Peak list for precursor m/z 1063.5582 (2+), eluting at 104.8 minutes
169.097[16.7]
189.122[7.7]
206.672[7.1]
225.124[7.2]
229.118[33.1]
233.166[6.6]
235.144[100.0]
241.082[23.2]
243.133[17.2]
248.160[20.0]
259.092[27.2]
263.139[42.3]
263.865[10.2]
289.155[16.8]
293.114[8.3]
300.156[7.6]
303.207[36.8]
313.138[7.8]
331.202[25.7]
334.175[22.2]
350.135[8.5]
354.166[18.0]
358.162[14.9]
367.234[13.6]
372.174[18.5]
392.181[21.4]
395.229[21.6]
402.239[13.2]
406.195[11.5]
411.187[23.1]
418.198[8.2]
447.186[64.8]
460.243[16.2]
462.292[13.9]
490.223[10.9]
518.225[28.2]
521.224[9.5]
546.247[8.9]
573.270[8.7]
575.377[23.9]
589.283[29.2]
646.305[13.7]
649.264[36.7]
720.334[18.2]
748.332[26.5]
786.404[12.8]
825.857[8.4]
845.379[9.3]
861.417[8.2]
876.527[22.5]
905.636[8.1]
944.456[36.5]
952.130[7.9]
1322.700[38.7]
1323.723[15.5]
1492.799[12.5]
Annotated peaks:
* 248.160 = y2
* 462.292 = y4
* 575.377 = y5
* 876.527 = y8
* 1322.700 = y12
* 1492.799 = y14
* 263.139 = b2
* 392.181 = b3
* 521.224 = b4
* 786.404 = b7-H2O
* 235.144 = a2
* 300.156 = internal-ELG
* 350.135 = internal-AYD
* 354.166 = internal-EEL-H2O
* 358.162 = internal-VEE
* 372.174 = internal-EEL
* 447.186 = internal-PAYD
* 518.225 = internal-PAYDA
* 649.264 = internal-PAYDAM
ID: YVEELGLPAYDAMVLTLTK, confident
Chemical formula: C98H156N20O30S; Protein: Aspartyl/glutamyl-tRNA(Asn/Gln) amidotransferase subunit B (gatB, A0A0B6AYD2); Protein positions: 304-322; Taxon: Priestia megaterium; Observed mass: 2125.102 Da; Residues whose order the peaks leave open: Y1-V2, G6-L7, P8-D11, A12-V14, T16-L17, T18-K19

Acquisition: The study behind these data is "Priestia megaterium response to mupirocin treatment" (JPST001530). The biological source of the sample is Priestia megaterium NBRC 15308 = ATCC 14581. Experimental condition: strain: NBRC 15308 (ATCC 14581). Digest: trypsin. The peptides were measured on Q Exactive.